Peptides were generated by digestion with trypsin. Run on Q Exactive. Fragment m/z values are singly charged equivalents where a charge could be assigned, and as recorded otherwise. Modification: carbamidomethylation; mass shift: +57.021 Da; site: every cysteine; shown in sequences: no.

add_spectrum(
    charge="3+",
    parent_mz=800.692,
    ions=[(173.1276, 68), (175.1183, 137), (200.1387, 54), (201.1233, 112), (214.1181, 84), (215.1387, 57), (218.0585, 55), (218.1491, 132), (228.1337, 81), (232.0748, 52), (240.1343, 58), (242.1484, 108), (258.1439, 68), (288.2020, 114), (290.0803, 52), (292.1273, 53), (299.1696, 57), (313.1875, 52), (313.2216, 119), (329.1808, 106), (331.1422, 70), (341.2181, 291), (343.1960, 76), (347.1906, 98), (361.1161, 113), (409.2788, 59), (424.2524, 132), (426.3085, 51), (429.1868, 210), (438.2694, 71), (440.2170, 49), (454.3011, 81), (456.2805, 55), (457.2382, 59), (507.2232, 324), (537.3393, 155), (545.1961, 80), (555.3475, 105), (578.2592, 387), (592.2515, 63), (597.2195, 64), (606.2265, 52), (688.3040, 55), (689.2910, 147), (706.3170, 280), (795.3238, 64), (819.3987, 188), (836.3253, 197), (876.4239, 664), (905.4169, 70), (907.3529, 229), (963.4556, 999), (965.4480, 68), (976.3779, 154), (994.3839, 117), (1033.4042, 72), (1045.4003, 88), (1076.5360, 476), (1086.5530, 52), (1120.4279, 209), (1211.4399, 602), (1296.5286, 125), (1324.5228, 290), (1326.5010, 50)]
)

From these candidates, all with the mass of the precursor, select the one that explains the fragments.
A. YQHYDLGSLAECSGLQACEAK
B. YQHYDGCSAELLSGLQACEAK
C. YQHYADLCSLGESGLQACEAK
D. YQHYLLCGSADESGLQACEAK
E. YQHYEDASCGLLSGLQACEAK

Answer E: YQHYEDASCGLLSGLQACEAK.

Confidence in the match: 99%
Assignments: 218.15 [y2], 347.19 [y3], 507.22 [y4], 578.26 [y5], 706.32 [y6], 819.40 [y7], 876.42 [y8], 963.46 [y9], 1076.54 [y10], 292.13 [b2], 429.19 [b3], 592.25 [b4], 836.33 [b6], 907.35 [b7], 994.38 [b8], 1211.44 [b10], 606.23 [b10++], 1324.52 [b11], 200.14 [y2-H2O], 201.12 [y2-NH3], 329.18 [y3-H2O], 688.30 [y6-H2O], 689.29 [y6-NH3], 976.38 [b8-H2O], 597.22 [b10-H2O++], 1296.53 [a11], 218.06 [int(CG)], 232.07 [int(AC)], 240.13 [int(LSG-H2O)], 242.15 [int(LQ)], 258.14 [int(LSG)], 290.08 [int(CE)], 299.17 [int(GLQ)], 313.19 [int(LQA)], 331.14 [int(CGL)], 361.12 [int(ACE)], 545.20 [int(HYED)]